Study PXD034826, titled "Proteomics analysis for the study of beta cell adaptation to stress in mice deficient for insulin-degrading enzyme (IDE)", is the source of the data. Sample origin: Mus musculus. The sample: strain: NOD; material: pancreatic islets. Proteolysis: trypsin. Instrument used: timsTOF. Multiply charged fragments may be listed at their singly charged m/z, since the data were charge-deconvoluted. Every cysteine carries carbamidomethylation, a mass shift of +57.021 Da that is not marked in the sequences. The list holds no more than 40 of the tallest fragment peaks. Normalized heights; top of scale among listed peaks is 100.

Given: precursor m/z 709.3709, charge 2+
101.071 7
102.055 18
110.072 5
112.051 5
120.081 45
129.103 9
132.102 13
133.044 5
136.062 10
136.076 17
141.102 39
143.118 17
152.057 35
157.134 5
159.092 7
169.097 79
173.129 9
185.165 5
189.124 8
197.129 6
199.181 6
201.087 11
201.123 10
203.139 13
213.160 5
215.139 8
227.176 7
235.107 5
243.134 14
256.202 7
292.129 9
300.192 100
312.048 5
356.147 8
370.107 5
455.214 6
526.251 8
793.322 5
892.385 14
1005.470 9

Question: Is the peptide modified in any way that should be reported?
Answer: None.

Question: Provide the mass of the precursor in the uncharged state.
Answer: Taking the proton mass 1.00728 off the m/z and then multiplying by 2 gives 1416.727 Da.

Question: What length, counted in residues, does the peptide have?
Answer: 13 residues in total.

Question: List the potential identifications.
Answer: FGLEGCEVLIPAL
Confidence: 0.99

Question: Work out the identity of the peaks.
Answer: 300.192 = y(3), 120.081 = imm F, 102.055 = imm E, 892.385 = b(8), 132.102 = y(1), 203.139 = y(2), 1005.470 = b(9), 133.044 = imm C(cam), 793.322 = b(7)